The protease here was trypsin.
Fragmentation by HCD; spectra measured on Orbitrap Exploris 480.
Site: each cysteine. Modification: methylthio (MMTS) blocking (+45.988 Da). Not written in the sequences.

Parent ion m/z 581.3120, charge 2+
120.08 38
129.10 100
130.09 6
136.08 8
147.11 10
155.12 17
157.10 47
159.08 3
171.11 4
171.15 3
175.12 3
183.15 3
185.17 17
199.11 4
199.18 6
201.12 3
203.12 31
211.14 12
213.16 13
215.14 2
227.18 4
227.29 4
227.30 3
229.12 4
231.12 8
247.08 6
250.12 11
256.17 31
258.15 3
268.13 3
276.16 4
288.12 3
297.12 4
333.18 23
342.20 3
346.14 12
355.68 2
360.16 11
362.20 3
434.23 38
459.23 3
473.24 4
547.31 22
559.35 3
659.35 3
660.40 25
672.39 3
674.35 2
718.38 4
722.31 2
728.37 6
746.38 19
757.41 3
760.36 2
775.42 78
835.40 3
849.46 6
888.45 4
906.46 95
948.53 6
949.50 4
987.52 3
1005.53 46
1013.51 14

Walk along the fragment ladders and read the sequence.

Neutral mass 1160.609 Da (precursor m/z 581.3120, 2+).

In the y series, reading runs from the C-terminus and begins at water plus a proton (19.018):
y1 147.11: +128.09 = K
y2 276.16: +129.05 = E
y3 333.18: +57.02 = G
y4 434.23: +101.05 = T
y5 547.31: +113.08 = L/I
y6 660.40: +113.09 = L/I
y7 775.42: +115.02 = D
y8 906.46: +131.04 = M
y9 1005.53: +99.07 = V
Gap from the last y ion to MH+: 156.09 = a gap, perhaps R, or G + V

b series, N-terminal end first, starting from the mass of a proton (1.007):
b(n) 157.10: +156.09 = a gap, perhaps R, or G + V
b(n) 256.17: +99.07 = V

The steps fix {156.09}VMDLLTGEK, where a mass stands for residues that they leave open. Each L may be isoleucine.

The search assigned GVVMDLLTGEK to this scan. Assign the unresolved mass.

156.09 = GV (calculated 156.090)
Whole peptide: calculated 1160.611 Da, measured 1160.609.

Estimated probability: 0.99
Assigned peaks: a2+ at 129.10; y8+ at 906.46; y7+ at 775.42; b2+ at 157.10; y9+ at 1005.53; y4+ at 434.23; int(VM-CO) at 203.12; b3+ at 256.17; y6+ at 660.40; y3+ at 333.18; y5+ at 547.31; int(VMD) at 346.14; int(MDL) at 360.16; y1+ at 147.11; int(VM) at 231.12; int(MD) at 247.08; y1-NH3+ at 130.09; int(LL-CO) at 199.18; int(MDLL) at 473.24; y8-H2O+ at 888.45; y2+ at 276.16; int(LL) at 227.18; int(DL) at 229.12; y7-H2O+ at 757.41; y9-H2O+ at 987.52; int(VMDL) at 459.23; int(TGE) at 288.12; int(DLL) at 342.20; int(DL-CO) at 201.12; y2-H2O+ at 258.15; int(TG) at 159.08; int(LT) at 215.14